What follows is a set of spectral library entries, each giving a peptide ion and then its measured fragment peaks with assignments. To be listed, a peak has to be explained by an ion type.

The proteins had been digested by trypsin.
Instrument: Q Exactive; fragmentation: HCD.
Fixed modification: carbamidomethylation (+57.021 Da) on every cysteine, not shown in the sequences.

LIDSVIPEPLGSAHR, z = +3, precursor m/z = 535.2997
110.071	4 (immonium H)
158.091	2 (y1-NH3)
159.113	2 (int SV-CO)
171.112	7 (int LG)
175.119	20 (y1)
183.149	17 (int IP-CO)
185.056	2 (int DS-H2O)
187.107	5 (int SV)
199.107	24 (int PE-CO)
199.180	85 (a2)
201.123	28 (int ID-CO)
203.066	7 (int DS)
211.144	8 (int IP)
227.102	30 (int PE)
227.175	22 (b2)
229.119	3 (int ID)
282.178	2 (int SVI-H2O)
284.123	61 (int DSV-H2O)
298.138	5 (int IDS-H2O)
300.190	2 (int SVI)
302.133	37 (int DSV)
312.177	2 (y2)
314.208	2 (a3)
316.148	3 (int IDS)
340.185	4 (int IPE)
342.201	8 (b3)
360.198	2 (y7-H2O++)
369.205	45 (y7++)
383.212	4 (y3)
397.208	12 (int EPLG)
411.222	7 (b4-H2O)
415.218	15 (int IDSV)
424.722	5 (y8-H2O++)
429.231	5 (b4)
470.246	6 (y4)
509.258	2 (y5-H2O)
527.267	44 (y5)
538.795	5 (y10++)
563.290	2 (int PLGSAH)
640.350	16 (y6)
719.392	3 (y7-H2O)
720.376	4 (y7-NH3)
737.403	87 (y7)
866.442	8 (y8)
963.498	100 (y9)
1076.572	7 (y10)
Reliability: confident

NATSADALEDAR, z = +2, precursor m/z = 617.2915
112.087	8 (immonium R-NH3)
157.109	7 (y1-H2O)
158.092	54 (a2)
175.119	100 (y1)
186.087	25 (b2)
246.155	37 (y2)
258.108	27 (int ADA)
269.124	7 (b3-H2O)
361.183	10 (y3)
472.221	15 (y4-H2O)
490.227	8 (y4)
603.308	11 (y5)
674.347	27 (y6)
789.377	25 (y7)
860.407	38 (y8)
947.446	37 (y9)
1048.490	31 (y10)
Reliability: confident

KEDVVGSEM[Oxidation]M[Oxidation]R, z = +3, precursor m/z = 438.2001
112.087	5 (immonium R-NH3)
158.093	7 (y1-NH3)
175.118	39 (y1)
230.150	6 (a2)
240.133	21 (b2-H2O)
241.117	7 (b2-NH3)
258.144	36 (b2)
311.135	5 (y5-CH4SO++)
322.153	16 (y2)
343.134	5 (y5++)
344.143	14 (int EDV)
355.161	13 (b3-H2O)
356.147	11 (b3-NH3)
362.641	13 (y6-H2O++)
373.170	20 (b3)
405.191	45 (y3-CH4SO)
444.246	32 (a4)
454.231	18 (b4-H2O)
455.217	18 (b4-NH3)
469.188	30 (y3)
472.239	100 (b4)
534.233	29 (y4-CH4SO)
543.314	9 (a5)
571.311	11 (b5)
580.221	6 (y4-H2O)
598.224	14 (y4)
600.336	5 (a6)
621.268	17 (y5-CH4SO)
628.327	9 (b6)
678.286	64 (y6-CH4SO)
685.260	8 (y5)
724.276	11 (y6-H2O)
742.286	24 (y6)
Reliability: confident

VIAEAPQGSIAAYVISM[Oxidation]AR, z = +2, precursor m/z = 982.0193
185.129	26 (int IA)
185.164	60 (a2)
201.087	56 (int AE)
213.159	94 (b2)
226.118	64 (int PQ)
272.124	84 (int AEA)
283.137	26 (int PQG)
284.196	52 (b3)
343.196	32 (int SIAA)
385.204	41 (int IAEA)
413.239	39 (b4)
480.224	51 (y4)
593.303	37 (y5)
692.371	23 (y6)
740.380	93 (y14++)
855.432	25 (y7)
862.476	43 (y8-CH4SO)
926.472	32 (y8)
933.503	44 (y9-CH4SO)
997.505	63 (y9)
1190.637	41 (y12-CH4SO)
1197.619	20 (y11)
1254.642	38 (y12)
1479.752	100 (y14)
Reliability: confident